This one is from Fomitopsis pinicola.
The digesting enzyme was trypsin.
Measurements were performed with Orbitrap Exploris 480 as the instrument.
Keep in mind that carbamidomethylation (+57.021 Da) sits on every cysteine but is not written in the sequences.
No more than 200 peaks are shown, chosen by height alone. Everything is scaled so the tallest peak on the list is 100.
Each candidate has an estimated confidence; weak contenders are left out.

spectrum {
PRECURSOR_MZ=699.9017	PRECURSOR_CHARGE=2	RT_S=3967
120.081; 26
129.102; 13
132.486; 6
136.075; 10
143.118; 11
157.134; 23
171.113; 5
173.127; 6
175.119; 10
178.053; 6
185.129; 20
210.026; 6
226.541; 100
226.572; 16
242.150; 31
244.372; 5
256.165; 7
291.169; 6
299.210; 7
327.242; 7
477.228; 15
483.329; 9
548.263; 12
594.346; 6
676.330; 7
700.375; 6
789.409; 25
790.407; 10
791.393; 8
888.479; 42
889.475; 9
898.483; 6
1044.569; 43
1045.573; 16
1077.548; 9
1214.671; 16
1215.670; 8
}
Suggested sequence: ALGLGVVIQAGEGSK
Probability: 0.99
Intensity explained: 56%
Cleavages seen: 9 of 14
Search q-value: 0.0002
From protein: Enoyl reductase (ER) domain-containing protein (FOMPIDRAFT_1023311, S8EDX8)
Precursor neutral mass: 1397.789 Da
Peak assignments: 129.102: y(1)-H2O; 143.118: internal-LG-CO; 157.134: a(2); 171.113: internal-LG; 185.129: b(2); 242.150: b(3); 256.165: internal-GVV; 291.169: y(3); 477.228: y(5); 548.263: y(6); 676.330: y(7); 789.409: y(8); 790.407: y(8) 13C; 888.479: y(9); 889.475: y(9) 13C; 1044.569: y(11); 1045.573: y(11) 13C; 1214.671: y(13); 1215.670: y(13) 13C